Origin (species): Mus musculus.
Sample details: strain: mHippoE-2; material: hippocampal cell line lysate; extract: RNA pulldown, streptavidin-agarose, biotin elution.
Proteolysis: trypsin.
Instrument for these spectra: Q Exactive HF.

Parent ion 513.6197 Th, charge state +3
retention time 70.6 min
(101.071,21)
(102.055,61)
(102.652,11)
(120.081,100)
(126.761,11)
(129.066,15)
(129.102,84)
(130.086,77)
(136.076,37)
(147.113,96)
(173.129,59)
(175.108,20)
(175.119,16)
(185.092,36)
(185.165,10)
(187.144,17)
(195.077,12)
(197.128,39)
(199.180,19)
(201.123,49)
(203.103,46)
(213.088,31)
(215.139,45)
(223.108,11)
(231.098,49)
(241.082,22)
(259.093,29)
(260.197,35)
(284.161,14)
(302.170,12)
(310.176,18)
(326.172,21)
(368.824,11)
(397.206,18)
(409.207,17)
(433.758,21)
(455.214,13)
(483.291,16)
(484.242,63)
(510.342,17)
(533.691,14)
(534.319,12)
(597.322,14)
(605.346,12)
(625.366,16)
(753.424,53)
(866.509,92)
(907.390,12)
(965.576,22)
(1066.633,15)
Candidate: EEITTVLQDHLLK (firm)
Mods: none
Molecular formula: C68H115N17O23
Calculated monoisotopic mass: 1537.8352 Da
Precursor error: +1.4 ppm
Intensity explained: 69%
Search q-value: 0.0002
Protein match: E3 ubiquitin-protein ligase listerin (Ltn1, Q6A009)
Location: 188-200
Neutral mass: 1537.837 Da
Order taken from the database: I3-T4
Peak identities:
y1: 147.113
y7: 866.509
y1-H2O: 129.102
y1-NH3: 130.086
a1: 102.055
internal TV-CO: 173.129
y6: 753.424
a2: 231.098
internal TV: 201.123
internal TT: 203.103
internal IT: 215.139
internal IT-H2O: 197.128
internal TT-H2O: 185.092
y2: 260.197
b2: 259.093
b2-H2O: 241.082
y8: 965.576
Imm-Q: 101.071
y7^2: 433.758
internal TT-CO: 175.108
y3^2: 187.144
y4: 510.342
y5: 625.366
y8^2: 483.291
y9: 1066.633
internal TTV-H2O: 284.161
b4-H2O: 455.214
internal TTV: 302.170